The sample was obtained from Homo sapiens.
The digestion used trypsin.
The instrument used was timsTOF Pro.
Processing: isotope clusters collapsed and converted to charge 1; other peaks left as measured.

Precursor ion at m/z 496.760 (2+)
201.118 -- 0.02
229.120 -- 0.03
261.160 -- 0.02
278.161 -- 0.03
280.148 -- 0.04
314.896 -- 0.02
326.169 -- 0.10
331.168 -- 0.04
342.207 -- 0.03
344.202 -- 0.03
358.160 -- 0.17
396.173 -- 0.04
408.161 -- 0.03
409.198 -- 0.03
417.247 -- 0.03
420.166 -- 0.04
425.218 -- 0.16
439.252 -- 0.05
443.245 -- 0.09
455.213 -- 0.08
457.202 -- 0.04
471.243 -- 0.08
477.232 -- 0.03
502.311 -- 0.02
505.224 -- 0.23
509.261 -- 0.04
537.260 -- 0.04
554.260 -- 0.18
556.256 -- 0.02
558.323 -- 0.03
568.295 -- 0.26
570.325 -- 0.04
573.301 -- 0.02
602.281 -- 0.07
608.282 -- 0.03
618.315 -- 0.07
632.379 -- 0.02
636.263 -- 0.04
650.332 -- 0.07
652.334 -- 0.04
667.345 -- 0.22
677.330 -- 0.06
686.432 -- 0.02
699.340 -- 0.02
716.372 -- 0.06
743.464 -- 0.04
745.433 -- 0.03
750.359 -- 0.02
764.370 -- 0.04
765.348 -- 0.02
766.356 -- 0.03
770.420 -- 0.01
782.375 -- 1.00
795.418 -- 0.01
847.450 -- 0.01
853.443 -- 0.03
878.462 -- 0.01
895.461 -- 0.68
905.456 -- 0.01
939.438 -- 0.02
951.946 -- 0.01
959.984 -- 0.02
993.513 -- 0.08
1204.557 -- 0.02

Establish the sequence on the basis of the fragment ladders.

Given a precursor m/z of 496.760 and a charge of 2+, the neutral mass equals 991.505 Da.

y series, read from the C-terminus, starting from water plus a proton (19.018):
y? 425.218: +406.200 = an unread stretch
y? 554.260: +129.042 = E
y? 667.345: +113.085 = L/I
y? 782.375: +115.030 = D
y? 895.461: +113.086 = L/I
From: last y ion; to: whole peptide (MH+); difference: 97.05 = P

b series, N-terminal residue first, counted from a proton (1.007):
b? 326.169: +325.162 = an unread stretch
b? 439.252: +113.083 = L/I
b? 568.295: +129.043 = E
The last b ion falls 406.21 short of MH+ minus water, which corresponds to an unread stretch

Sequence with mass gaps: PLDLE{406.200}. L stands for leucine or isoleucine, which have the same mass.

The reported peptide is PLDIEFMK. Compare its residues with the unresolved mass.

The gap of 406.200 is FMK, calculated 406.204.
Its calculated mass is 991.505 Da, and the precursor gives 991.505.

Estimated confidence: fairly high
Peaks accounted for: 782.38 -> y6, 895.46 -> y7, 568.30 -> b5, 505.22 -> int. DIEF, 667.35 -> y5, 554.26 -> y4, 358.16 -> int. DIE, 425.22 -> y3, 326.17 -> b3, 471.24 -> int. LDIE, 439.25 -> b4, 764.37 -> y6-H2O, 765.35 -> y6-NH3